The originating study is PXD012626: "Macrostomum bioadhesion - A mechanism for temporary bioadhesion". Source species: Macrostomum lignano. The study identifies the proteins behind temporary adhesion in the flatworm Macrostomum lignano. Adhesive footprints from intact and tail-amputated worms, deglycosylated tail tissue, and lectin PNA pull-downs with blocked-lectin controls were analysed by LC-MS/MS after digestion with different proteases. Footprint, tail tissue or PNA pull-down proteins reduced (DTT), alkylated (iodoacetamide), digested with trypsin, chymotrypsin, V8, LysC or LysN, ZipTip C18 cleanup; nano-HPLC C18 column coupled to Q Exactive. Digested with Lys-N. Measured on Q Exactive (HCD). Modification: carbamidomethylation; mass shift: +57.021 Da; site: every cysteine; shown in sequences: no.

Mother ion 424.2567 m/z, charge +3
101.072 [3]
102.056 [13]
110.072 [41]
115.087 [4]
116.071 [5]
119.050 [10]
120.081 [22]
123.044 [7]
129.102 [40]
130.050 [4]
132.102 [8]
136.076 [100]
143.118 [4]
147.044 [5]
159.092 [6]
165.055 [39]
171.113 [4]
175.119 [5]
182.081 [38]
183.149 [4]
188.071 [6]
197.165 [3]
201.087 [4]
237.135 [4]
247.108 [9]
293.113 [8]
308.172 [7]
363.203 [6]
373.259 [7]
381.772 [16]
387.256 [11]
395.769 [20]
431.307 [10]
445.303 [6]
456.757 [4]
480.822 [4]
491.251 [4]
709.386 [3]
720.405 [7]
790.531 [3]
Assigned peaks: y1 182.081 | b2 2+ 129.102 | b7 790.531 | b7 2+ 395.769 | b8 2+ 445.303 | b9 2+ 480.822 | y2-H2O 293.113 | b7-NH3 2+ 387.256 | int(LG-CO) 143.118 | int(LG) 171.113 | int(AE) 201.087 | int(HV) 237.135 | int(GLH) 308.172 | imm E 102.056 | imm H 110.072 | imm Y 136.076
Rank 1: KKILGLHVAEY (high, 99%)
Mods: none; Elemental formula: C60H99N15O15; Precursor mass error: +3.0 ppm; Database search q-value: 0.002; Measured neutral mass: 1269.748 Da